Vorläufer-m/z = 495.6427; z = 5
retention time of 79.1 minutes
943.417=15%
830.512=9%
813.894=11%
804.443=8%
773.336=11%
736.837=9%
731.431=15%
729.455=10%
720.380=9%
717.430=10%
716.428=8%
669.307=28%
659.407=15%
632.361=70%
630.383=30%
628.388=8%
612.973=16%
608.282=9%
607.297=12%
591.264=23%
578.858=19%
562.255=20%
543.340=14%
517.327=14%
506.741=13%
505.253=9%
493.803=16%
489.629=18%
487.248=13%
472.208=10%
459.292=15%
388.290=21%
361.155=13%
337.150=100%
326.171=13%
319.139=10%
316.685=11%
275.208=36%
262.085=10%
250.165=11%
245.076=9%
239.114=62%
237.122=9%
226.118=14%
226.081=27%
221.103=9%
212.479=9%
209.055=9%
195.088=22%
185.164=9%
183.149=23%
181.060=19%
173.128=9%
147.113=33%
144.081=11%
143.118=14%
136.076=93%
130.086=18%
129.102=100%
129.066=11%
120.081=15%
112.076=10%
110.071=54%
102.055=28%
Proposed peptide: ENGVTHPIDYHTTDYVDEIKK (0.90)
Elemental formula: C109H164N28O38
Monoisotopic mass: 2473.1761 Da
Error: +0.4 ppm
Matched intensity: 42%
Backbone bonds with an ion: 7 of 20
Organism: Mus musculus
Residues whose order the peaks leave open: E1-H6, P7-I8, D9-Y15, D17-E18
Ions assigned:
102.055,a1
110.071,immonium H
129.102,y1-H2O
130.086,y1-NH3
136.076,immonium Y
147.113,y1
226.081,b2-H2O
250.165,y4-H2O++
275.208,y2
316.685,y5++
326.171,int. PID
388.290,y3
612.973,y15+++
632.361,y5
731.431,y6
813.894,y13++

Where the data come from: The sample material stems from Mus musculus. Recorded for this sample: genotype: wild type; material: spleen; extract: integral membrane fraction (carbonate-extracted); time: adult. The digestion used trypsin.